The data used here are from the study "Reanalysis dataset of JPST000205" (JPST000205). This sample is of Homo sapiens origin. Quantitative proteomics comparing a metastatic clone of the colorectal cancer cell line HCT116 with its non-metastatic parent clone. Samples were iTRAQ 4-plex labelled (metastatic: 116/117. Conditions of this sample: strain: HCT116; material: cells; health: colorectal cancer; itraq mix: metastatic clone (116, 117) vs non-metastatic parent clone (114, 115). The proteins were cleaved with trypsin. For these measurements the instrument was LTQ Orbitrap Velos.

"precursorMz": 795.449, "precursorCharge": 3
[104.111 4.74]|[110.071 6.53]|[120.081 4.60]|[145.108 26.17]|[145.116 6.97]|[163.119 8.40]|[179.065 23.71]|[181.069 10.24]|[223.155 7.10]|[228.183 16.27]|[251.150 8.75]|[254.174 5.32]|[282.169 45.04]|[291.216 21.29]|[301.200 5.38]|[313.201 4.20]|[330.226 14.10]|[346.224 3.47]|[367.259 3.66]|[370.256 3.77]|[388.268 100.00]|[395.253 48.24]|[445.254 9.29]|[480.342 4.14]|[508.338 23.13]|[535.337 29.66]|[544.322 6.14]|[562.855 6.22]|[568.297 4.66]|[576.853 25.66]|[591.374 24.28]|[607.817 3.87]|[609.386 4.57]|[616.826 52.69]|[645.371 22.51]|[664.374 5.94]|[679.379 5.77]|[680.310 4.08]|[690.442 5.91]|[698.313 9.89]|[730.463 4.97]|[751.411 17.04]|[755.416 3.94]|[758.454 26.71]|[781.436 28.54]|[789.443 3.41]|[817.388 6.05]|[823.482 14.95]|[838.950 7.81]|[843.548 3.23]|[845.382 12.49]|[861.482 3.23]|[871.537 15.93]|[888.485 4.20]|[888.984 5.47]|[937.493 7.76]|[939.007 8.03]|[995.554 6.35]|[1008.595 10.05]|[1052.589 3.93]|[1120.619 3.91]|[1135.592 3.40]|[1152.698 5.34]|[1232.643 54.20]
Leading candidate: (itraq4)-HIITVDGK(itraq4)PPTWSEFPK(itraq4)
Assignment confidence: 0.99
Mods: an iTRAQ 4-plex tag on the N-terminus, an iTRAQ 4-plex tag on K8 and an iTRAQ 4-plex tag on K17 | Theoretical neutral mass: 2383.3265 Da | Matched intensity: 74% | Bonds covered: 14 of 16 | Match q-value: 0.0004 | Species: Homo sapiens | Observed mass: 2383.325 Da
Fragment assignments: 110.071 -> immonium H, 120.081 -> immonium F, 145.108 -> whole tag, 254.174 -> a1, 282.169 -> b1, 291.216 -> y1, 330.226 -> internal GK(itraq4), 367.259 -> a2, 370.256 -> y2-H2O, 388.268 -> y2, 395.253 -> b2, 445.254 -> internal DGK(itraq4), 480.342 -> a3, 508.338 -> b3, 535.337 -> y3, 544.322 -> internal VDGK(itraq4), 568.297 -> y8++, 576.853 -> b8++, 591.374 -> b4-H2O, 607.817 -> y9-H2O++, 609.386 -> b4, 616.826 -> y9++, 664.374 -> y4, 690.442 -> b5-H2O, 698.313 -> internal PPTWSE, 751.411 -> y5, 781.436 -> y11++, 789.443 -> parent-H2O+++, 823.482 -> b6, 838.950 -> y12++, 888.485 -> y13++, 888.984 -> y13++ isotope, 937.493 -> y6, 939.007 -> y14++, 995.554 -> y15++, 1135.592 -> y8, 1152.698 -> b8, 1232.643 -> y9